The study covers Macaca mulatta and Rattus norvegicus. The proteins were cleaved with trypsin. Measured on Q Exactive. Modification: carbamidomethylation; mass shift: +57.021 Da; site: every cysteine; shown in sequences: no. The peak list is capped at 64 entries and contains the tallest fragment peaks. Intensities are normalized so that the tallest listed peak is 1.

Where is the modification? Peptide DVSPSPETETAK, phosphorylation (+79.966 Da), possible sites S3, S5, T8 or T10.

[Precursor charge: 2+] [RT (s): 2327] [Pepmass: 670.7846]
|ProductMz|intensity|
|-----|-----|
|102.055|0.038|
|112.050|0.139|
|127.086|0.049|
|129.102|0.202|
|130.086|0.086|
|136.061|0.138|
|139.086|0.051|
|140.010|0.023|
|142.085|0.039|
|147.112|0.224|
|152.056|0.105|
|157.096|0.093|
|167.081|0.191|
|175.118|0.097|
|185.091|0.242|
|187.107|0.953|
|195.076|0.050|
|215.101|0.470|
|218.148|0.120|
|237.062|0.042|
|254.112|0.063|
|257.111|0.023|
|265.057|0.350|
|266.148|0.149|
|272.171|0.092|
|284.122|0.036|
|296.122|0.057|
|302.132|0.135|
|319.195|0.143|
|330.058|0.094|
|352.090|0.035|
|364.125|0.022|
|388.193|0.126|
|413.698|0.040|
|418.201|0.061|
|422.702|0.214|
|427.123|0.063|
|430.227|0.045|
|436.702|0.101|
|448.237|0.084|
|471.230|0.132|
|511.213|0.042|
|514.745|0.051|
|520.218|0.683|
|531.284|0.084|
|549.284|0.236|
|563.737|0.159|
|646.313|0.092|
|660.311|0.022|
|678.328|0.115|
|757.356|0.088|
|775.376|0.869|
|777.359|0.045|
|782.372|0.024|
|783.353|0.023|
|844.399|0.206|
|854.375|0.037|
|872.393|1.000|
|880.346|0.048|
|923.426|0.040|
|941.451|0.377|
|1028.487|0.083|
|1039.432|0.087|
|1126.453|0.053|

The modification lies on S5, hence DVSPS[Phospho]PETETAK. Looking at b3 at 302.132, y9^2 at 520.218 and y9 at 1039.432, the match is with S5, not with S3. Judged by y7^2 at 388.193, y5 at 549.284 and y7 at 775.376, the fit is to S5 and not to T8. A fit to y3 at 319.195, y5 at 549.284 and y7 at 775.376 is obtained with S5 and not with T10.

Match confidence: 99%
Fragment ions: a2 187.107, y7 775.376, y9^2 520.218, b2 215.101, y9-H3PO4 941.451, PS[Phospho] internal 265.057, SP internal 185.091, y5 549.284, y1 147.112, y8-H3PO4^2 422.702, y8-H3PO4 844.399, y1-H2O 129.102, SP-H2O internal 167.081, y10^2 563.737, y3 319.195, b3 302.132, y9-H3PO4^2 471.230, y7^2 388.193, y2 218.148, y6 678.328, SP-CO internal 157.096, y9 1039.432, y1-NH3 130.086, y4 448.237, y10-H3PO4 1028.487, y10 1126.453, y10-H3PO4^2 514.745, y4-H2O 430.227, y9-H2O^2 511.213, PS[Phospho]-CO internal 237.062, E immonium 102.055, b3-H2O 284.122, SPS[Phospho] internal 352.090, y6-H2O 660.311